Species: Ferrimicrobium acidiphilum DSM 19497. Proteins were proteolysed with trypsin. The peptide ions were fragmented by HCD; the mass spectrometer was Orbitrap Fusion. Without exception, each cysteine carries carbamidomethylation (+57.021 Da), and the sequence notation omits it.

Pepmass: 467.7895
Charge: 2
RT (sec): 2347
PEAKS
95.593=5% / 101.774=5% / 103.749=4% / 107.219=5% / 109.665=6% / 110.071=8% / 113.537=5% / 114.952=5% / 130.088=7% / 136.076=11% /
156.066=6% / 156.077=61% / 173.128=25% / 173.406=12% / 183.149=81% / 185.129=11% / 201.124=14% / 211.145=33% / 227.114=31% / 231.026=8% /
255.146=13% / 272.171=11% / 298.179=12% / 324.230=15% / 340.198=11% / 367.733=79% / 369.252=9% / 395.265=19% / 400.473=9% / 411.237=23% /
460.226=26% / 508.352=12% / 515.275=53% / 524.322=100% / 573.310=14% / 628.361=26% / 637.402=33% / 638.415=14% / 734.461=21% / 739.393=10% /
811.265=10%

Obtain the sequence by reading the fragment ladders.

Neutral mass 933.564 Da (precursor m/z 467.7895, 2+).

Series: y; read from: C-terminus; start: water plus a proton (19.018):
y1 156.077: +137.059 = H
y2 227.114: +71.037 = A
y3 340.198: +113.084 = L/I
y4 411.237: +71.039 = A
y5 524.322: +113.085 = L/I
y6 637.402: +113.080 = L/I
y7 734.461: +97.059 = P
The last y ion falls 200.11 short of MH+, which corresponds to a gap (could be L/I + S, or T + V, in either order)

b series, N-terminal residue first, counted from a proton (1.007):
b2 201.124: +200.117 = a gap (could be L/I + S, or T + V, in either order)
b3 298.179: +97.055 = P

Partial sequence: (200.117 Da)PLLALAH. Mass does not tell L from I, so L stands for either.

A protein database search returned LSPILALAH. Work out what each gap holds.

The gap of 200.117 is LS, calculated 200.116.
Its calculated mass is 933.565 Da, and the precursor gives 933.564.

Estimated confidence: confident
Peak assignments:
110.071	immonium H
156.077	y1
173.128	a2
183.149	internal PI-CO
185.129	internal LA
201.124	b2
211.145	internal PI
227.114	y2
298.179	b3
324.230	internal PIL
340.198	y3
367.733	y7 2+
369.252	internal LALA
395.265	internal PILA
411.237	y4
508.352	internal PILAL
524.322	y5
637.402	y6
734.461	y7